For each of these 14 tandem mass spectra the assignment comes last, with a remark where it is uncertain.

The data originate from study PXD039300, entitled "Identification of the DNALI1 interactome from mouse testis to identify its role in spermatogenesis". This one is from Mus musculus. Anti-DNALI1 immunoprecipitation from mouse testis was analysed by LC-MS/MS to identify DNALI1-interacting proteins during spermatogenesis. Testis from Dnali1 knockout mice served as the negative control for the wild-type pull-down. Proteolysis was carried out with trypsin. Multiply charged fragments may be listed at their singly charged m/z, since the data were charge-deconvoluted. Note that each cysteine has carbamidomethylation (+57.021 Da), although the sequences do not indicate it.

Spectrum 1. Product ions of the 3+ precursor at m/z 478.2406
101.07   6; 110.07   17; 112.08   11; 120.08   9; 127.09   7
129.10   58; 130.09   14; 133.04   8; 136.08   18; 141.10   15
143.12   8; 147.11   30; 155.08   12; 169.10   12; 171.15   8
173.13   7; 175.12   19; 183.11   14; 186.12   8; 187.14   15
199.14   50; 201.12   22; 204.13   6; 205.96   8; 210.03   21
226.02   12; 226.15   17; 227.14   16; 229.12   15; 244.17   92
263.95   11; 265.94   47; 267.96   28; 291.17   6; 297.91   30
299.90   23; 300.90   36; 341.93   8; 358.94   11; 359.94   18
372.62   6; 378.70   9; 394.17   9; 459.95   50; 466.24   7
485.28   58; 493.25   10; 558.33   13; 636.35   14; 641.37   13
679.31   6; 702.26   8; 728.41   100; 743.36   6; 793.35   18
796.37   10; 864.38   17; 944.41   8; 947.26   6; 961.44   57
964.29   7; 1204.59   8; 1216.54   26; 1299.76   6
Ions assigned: 147.11 = y1 +K | 244.17 = y2 +P | 1204.59 = y11 | 229.12 = b2 +ID | 129.10 = y1-H2O | 130.09 = y1-NH3 | 226.15 = y2-H2O | 227.14 = y2-NH3 | 493.25 = b5-H2O | 201.12 = a2 | 136.08 = imm Y
Putative peptide: IDPANGNTKYDPK - probable
PTMs: none | Precursor error: +0.4 ppm | Stretches of unproven order: I1-D2, P3-D11

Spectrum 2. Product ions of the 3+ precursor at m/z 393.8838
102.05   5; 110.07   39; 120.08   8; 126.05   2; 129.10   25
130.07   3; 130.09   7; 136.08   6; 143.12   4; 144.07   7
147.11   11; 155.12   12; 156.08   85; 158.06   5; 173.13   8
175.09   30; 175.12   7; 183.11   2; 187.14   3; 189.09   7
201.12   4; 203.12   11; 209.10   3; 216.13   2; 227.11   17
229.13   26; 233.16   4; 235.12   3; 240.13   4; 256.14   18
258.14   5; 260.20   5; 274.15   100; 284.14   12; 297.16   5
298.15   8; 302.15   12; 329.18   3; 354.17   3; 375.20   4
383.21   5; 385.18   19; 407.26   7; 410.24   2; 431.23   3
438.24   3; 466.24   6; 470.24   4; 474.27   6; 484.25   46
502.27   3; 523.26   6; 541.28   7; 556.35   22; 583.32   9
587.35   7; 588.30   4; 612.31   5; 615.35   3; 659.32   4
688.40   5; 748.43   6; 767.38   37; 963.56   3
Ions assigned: 147.11 = y1 +K | 260.20 = y2 +L | 407.26 = y3 +F | 748.43 = y6 +NQV | 963.56 = y8 +SK | 129.10 = y1-H2O | 130.09 = y1-NH3 | 189.09 = a2 | 120.08 = imm F
Putative peptide: DTSKNQVFLK - probable
PTMs: none | Precursor error: +0.0 ppm | Stretches of unproven order: D1-T2, S3-K4, N5-V7

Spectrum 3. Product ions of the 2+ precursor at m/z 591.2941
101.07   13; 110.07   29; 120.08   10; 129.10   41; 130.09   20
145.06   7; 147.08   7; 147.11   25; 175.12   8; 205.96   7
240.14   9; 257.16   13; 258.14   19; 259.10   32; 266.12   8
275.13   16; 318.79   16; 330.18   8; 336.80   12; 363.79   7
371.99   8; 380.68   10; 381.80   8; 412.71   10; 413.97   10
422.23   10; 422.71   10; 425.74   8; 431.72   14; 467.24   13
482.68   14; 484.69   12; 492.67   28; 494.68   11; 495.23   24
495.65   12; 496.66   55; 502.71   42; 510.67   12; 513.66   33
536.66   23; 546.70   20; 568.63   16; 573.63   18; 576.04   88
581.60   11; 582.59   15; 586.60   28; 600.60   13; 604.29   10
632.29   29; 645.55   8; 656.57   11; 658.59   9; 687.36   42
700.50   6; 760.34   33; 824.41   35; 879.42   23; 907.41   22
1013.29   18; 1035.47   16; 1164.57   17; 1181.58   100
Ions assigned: 147.11 = y1 +K | 422.23 = y3 +FQ | 258.14 = b2 +KE | 760.34 = b8 | 380.68 = b8^2+ | 907.41 = b9 +F | 1035.47 = b10 +Q | 129.10 = y1-H2O | 130.09 = y1-NH3 | 257.16 = y2-H2O | 240.14 = b2-H2O | 101.07 = imm Q | 120.08 = imm F
Putative peptide: KEASGGETFQK - probable
PTMs: none | Precursor error: +1.0 ppm | Stretches of unproven order: K1-E2, A3-T8

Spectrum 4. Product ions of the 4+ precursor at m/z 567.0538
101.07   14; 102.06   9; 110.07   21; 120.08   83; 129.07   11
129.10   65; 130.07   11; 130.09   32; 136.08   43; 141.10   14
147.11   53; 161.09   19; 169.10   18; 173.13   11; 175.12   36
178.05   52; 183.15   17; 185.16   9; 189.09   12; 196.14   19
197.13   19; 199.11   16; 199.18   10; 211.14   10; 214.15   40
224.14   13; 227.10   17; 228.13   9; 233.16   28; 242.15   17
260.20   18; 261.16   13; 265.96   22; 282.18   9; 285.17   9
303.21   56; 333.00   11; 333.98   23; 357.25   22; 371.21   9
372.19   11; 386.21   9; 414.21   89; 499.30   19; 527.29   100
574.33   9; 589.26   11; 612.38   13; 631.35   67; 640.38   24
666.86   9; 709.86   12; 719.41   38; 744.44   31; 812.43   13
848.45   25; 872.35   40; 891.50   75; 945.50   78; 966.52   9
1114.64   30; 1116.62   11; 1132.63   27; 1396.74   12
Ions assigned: 147.11 = y1 +K | 260.20 = y2 +I | 966.52 = y8 | 1396.74 = y12 | 285.17 = b2 +RQ | 414.21 = b3 +E | 527.29 = b4 +L | 640.38 = b5 +I | 129.10 = y1-H2O | 130.09 = y1-NH3 | 386.21 = a3 | 499.30 = a4 | 612.38 = a5 | 101.07 = imm Q | 102.06 = imm E | 110.07 = imm H
Putative peptide: RQELINDSTNKDHLNQVIK - probable
PTMs: none | Precursor error: -0.5 ppm | Stretches of unproven order: R1-Q2, N6-D7, S8-K11, D12-V17

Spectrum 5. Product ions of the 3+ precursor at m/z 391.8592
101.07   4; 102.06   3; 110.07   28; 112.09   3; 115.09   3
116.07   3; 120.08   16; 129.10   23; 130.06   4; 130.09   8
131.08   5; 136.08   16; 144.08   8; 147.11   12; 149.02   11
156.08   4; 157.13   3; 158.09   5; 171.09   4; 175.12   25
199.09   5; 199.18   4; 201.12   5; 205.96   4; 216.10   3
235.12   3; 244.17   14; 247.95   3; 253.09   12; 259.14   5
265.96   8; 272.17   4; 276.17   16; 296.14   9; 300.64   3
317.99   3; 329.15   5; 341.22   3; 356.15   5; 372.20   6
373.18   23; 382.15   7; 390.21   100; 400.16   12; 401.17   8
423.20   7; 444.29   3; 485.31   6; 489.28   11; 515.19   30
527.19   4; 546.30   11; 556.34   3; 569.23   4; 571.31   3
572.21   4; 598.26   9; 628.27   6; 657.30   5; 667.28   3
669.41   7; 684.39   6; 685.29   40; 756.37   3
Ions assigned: 175.12 = y1 +R | 276.17 = y2 +T | 390.21 = y3 +N | 489.28 = y4 +V | 546.30 = y5 +G | 400.16 = b3 +DFH | 515.19 = b4 +D | 628.27 = b5 +L | 685.29 = b6 +G | 158.09 = y1-NH3 | 259.14 = y2-NH3 | 372.20 = y3-H2O | 373.18 = y3-NH3 | 382.15 = b3-H2O | 667.28 = b6-H2O | 657.30 = a6 | 216.10 = internal NT | 253.09 = internal HD | 423.20 = internal HDLG | 110.07 = imm H | 112.09 = imm R-NH3 | 120.08 = imm F
Putative peptide: DFHDLGVNTR - secure
PTMs: none | Precursor error: -1.4 ppm | Stretches of unproven order: D1-H3

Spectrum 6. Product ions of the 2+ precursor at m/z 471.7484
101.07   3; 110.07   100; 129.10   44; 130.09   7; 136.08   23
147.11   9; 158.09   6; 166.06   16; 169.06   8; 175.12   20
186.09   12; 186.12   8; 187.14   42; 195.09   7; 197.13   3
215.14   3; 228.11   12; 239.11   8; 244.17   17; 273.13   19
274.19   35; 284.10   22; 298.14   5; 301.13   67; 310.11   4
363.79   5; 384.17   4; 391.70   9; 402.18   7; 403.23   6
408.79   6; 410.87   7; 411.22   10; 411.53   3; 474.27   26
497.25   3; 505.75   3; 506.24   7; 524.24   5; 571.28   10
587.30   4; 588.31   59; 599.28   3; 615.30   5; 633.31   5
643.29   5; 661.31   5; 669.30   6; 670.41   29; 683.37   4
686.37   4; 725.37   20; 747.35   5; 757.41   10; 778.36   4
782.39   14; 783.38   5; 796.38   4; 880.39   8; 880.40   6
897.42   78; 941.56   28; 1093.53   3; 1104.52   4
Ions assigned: 147.11 = y1 +K | 244.17 = y2 +P | 587.30 = y5 +DVE | 686.37 = y6 +V | 757.41 = y7 +A | 186.09 = b2 +GQ | 796.38 = b8 | 129.10 = y1-H2O | 130.09 = y1-NH3 | 169.06 = b2-NH3 | 239.11 = b3-H2O | 158.09 = a2 | 101.07 = imm Q
Putative peptide: GQAVDVEPK - probable
PTMs: none | Precursor error: +0.5 ppm | Stretches of unproven order: G1-Q2, D5-E7

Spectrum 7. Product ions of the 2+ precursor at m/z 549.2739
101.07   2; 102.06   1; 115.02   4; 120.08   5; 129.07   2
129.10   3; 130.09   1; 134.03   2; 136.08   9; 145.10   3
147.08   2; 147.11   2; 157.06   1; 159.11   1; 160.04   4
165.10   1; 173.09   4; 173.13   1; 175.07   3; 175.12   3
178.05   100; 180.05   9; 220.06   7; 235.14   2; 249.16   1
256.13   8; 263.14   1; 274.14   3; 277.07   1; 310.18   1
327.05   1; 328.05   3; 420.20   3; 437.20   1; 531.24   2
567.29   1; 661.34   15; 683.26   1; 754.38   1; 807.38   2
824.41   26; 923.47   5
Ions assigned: 175.12 = y1 +R | 420.20 = y3 +MN | 661.34 = y5 +LQ | 824.41 = y6 +Y | 923.47 = y7 +V | 175.07 = b2 +SS | 274.14 = b3 +V | 437.20 = b4 +Y | 531.24 = y4-NH3 | 807.38 = y6-NH3 | 157.06 = b2-H2O | 256.13 = b3-H2O | 147.08 = a2 | 101.07 = imm Q | 136.08 = imm Y
Putative peptide: SSVYLQMNR - secure
PTMs: none | Precursor error: -0.3 ppm | Stretches of unproven order: L5-Q6, M7-N8

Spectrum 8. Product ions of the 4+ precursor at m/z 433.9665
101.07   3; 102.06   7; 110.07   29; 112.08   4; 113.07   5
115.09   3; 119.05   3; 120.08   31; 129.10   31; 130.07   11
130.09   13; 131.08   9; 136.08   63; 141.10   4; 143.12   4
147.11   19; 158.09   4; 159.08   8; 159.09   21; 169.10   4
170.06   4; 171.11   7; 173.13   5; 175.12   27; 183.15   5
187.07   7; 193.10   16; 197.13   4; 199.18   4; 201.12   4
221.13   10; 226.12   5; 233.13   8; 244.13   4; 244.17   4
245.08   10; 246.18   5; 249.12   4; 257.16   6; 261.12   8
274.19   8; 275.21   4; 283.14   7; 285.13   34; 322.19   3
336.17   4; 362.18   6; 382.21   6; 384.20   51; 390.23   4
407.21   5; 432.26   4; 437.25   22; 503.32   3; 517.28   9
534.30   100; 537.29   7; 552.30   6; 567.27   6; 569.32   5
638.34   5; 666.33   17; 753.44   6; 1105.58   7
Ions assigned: 147.11 = y1 +K | 246.18 = y2 +V | 432.26 = y3 +W | 569.32 = y4 +H | 753.44 = y6 +AI | 159.08 = b2 +AS | 129.10 = y1-H2O | 130.09 = y1-NH3 | 552.30 = y4-NH3 | 131.08 = a2 | 322.19 = internal HAI | 110.07 = imm H | 120.08 = imm F | 136.08 = imm Y | 159.09 = imm W
Putative peptide: ASGYTFTDHAIHWVK - probable
PTMs: none | Precursor error: -0.0 ppm | Stretches of unproven order: A1-S2, G3-H9, A10-I11

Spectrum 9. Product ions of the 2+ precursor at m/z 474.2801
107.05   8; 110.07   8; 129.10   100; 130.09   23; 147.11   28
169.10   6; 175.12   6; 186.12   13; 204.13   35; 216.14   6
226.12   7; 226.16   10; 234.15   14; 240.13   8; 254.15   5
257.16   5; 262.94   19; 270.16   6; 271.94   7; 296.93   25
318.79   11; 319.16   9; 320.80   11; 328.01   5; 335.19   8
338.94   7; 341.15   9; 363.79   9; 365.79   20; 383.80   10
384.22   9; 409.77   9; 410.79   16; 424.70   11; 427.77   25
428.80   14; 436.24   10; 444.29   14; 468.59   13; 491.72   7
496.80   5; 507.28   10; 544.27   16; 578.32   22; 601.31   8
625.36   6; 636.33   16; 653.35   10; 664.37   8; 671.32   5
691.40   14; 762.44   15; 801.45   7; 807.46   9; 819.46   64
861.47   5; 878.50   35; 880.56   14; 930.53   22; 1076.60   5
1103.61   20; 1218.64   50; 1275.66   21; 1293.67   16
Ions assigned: 147.11 = y1 +K | 234.15 = y2 +S | 335.19 = y3 +T | 436.24 = y4 +T | 507.28 = y5 +A | 578.32 = y6 +A | 691.40 = y7 +L | 762.44 = y8 +A | 819.46 = y9 +G | 186.12 = b2 +KG | 257.16 = b3 +A | 801.45 = b9 | 129.10 = y1-H2O | 130.09 = y1-NH3 | 216.14 = y2-H2O | 169.10 = b2-NH3 | 240.13 = b3-NH3
Putative peptide: KGALAATTSK - secure
PTMs: none | Precursor error: +1.0 ppm | Stretches of unproven order: none

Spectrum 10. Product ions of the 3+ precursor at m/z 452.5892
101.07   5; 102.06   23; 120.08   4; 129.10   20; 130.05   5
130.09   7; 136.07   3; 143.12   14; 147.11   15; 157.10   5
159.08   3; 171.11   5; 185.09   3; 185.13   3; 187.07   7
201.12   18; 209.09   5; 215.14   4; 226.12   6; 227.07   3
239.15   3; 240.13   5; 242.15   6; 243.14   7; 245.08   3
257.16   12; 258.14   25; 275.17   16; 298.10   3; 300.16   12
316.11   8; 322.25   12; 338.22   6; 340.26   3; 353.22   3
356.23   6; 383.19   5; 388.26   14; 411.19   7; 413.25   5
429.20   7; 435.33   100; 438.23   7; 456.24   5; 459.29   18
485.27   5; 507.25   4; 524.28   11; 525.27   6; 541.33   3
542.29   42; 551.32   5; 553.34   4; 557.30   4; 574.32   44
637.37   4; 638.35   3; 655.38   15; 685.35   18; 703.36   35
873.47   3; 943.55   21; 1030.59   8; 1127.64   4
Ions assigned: 147.11 = y1 +K | 943.55 = y8 | 1030.59 = y9 +S | 1127.64 = y10 +P | 129.10 = y1-H2O | 130.09 = y1-NH3 | 201.12 = a2 | 102.06 = imm E
Putative peptide: DLPSPIERTISK - probable
PTMs: none | Precursor error: +0.1 ppm | Stretches of unproven order: D1-L2, P5-S11

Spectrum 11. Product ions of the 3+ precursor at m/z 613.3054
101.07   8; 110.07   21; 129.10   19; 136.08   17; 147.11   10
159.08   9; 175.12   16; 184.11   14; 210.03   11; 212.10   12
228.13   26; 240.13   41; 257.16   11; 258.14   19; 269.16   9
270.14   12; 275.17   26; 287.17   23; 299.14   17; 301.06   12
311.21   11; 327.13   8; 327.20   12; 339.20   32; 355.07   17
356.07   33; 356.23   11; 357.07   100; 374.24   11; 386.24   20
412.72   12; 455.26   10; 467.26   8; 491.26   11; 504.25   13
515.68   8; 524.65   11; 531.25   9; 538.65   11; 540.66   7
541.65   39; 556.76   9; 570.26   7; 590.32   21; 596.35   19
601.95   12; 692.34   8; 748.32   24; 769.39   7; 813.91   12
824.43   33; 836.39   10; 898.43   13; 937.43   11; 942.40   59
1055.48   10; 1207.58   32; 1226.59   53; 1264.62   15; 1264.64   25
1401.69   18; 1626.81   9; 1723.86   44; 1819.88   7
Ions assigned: 175.12 = y1 +R | 491.26 = y4 +STQ | 590.32 = y5 +V | 824.43 = y7 +PH | 412.72 = y7^2+ | 1264.64 = y11 | 1401.69 = y12 +H | 1626.81 = y14 +PQ | 813.91 = y14^2+ | 1723.86 = y15 +P | 212.10 = b2 +NP | 692.34 = y12-H2O^2+ | 184.11 = a2 | 101.07 = imm Q | 110.07 = imm H
Putative peptide: NPPQHPNTQPHVSTQR - secure
PTMs: none | Precursor error: -1.9 ppm | Stretches of unproven order: P3-Q4, P6-Q9, P10-H11, S13-Q15

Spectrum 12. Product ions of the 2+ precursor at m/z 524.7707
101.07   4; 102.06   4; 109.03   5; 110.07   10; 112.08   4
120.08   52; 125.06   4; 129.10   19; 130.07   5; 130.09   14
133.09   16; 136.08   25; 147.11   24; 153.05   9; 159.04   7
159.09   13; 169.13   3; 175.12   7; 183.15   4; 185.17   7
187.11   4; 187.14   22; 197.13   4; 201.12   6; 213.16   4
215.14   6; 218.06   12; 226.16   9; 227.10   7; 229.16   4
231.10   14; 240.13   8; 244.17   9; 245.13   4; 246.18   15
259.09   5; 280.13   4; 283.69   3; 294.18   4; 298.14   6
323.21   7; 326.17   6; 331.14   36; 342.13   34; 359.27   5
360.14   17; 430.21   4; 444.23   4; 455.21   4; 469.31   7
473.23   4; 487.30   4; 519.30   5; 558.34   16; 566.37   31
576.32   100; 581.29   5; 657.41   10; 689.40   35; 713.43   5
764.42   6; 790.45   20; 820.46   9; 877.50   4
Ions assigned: no assignments
Putative peptide: no confident match

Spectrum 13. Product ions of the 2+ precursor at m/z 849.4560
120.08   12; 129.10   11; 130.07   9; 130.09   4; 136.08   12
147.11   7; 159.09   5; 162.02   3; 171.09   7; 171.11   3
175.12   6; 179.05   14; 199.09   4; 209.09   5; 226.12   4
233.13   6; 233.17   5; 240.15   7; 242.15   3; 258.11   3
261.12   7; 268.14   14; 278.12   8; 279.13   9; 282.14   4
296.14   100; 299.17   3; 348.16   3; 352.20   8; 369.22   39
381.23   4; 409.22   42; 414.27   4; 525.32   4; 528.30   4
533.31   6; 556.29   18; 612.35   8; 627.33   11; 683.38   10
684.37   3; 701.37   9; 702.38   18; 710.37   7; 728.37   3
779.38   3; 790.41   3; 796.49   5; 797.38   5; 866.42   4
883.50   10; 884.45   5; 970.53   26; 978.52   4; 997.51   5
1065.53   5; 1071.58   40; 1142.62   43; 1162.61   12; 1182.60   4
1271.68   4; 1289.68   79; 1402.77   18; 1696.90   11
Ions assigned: no assignments
Putative peptide: unknown

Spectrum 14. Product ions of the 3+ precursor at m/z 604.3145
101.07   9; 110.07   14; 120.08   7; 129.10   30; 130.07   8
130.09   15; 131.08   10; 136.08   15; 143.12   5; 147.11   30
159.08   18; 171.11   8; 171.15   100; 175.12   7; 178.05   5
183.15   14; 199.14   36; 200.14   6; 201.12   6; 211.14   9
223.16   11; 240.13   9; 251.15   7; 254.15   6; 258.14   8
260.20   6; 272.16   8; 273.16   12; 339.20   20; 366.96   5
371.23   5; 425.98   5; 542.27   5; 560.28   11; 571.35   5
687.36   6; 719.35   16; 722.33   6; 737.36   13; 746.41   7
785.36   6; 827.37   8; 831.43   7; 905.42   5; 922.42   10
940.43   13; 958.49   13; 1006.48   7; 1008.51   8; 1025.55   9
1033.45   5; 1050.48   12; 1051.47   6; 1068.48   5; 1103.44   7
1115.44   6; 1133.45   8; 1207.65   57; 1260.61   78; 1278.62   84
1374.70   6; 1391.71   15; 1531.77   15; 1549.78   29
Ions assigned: no assignments
Putative peptide: unidentified